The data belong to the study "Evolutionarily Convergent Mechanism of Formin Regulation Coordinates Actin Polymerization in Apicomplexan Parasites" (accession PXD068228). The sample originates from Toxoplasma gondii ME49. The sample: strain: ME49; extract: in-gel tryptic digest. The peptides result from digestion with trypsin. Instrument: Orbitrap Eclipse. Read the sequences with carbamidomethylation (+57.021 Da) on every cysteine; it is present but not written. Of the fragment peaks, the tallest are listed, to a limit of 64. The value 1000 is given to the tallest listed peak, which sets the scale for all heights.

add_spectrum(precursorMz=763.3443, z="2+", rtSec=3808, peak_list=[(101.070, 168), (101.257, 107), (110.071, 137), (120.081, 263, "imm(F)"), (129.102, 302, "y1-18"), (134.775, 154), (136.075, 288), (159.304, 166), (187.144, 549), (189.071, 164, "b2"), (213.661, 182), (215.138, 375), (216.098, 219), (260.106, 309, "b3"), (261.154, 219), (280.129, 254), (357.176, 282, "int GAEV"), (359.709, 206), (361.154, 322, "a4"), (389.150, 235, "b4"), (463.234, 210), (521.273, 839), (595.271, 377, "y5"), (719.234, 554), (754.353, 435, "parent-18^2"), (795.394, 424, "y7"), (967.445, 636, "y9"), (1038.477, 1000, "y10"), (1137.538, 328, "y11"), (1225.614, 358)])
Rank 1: MGAEVAGDSIGDEFK (99%)
Calculated mass: 1524.6766 Da; Error: -1.7 ppm; Bond coverage: 7 of 14; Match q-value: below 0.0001; Protein match: Ribosomal protein RPS6 (TGRH88_009220, A0A7J6KCE7); Residues: 90-104